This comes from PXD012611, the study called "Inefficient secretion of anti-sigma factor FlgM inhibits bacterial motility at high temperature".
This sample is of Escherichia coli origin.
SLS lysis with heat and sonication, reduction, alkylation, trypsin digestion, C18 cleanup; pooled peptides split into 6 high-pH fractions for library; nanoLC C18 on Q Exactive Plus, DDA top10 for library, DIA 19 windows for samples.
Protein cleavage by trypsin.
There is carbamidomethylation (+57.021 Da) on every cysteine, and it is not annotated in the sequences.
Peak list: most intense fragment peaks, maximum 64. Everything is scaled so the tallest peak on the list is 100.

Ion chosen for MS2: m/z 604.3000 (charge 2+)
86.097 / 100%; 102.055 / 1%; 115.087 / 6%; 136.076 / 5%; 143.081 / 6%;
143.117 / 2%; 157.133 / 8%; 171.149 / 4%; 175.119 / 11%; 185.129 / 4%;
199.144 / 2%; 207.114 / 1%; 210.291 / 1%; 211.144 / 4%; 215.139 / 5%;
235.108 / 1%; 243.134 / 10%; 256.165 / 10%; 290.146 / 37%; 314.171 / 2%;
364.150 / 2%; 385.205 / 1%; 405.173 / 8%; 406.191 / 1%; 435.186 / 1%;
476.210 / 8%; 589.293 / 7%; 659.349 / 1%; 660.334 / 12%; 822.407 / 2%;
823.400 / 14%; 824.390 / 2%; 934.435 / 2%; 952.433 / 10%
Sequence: AAIEYAIAN[+0.9840]DR
Match probability: 0.99
Formula: C52H82N14O19 | Monoisotopic mass: 1206.5881 Da | Error: -2.2 ppm | Share of listed intensity explained: 93% | Cleavages seen: 9 of 10 | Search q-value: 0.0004 | Organism: Escherichia coli | Neutral mass: 1206.585 Da
Annotated peaks: 86.097 -> Imm-L/I, 290.146 -> y_2, 823.400 -> y_7, 660.334 -> y_6, 175.119 -> y_1, 256.165 -> b_3, 952.433 -> y_8, 243.134 -> internal-IE, 476.210 -> y_4, 157.133 -> internal-AI-CO, 405.173 -> y_3, 589.293 -> y_5, 115.087 -> a_2, 143.081 -> b_2, 136.076 -> Imm-Y, 215.139 -> internal-IE-CO, 185.129 -> internal-AI, 314.171 -> internal-AIE, 364.150 -> internal-EYA, 934.435 -> y_8-H2O, 207.114 -> internal-YA-CO, 102.055 -> Imm-E, 385.205 -> b_4, 235.108 -> internal-YA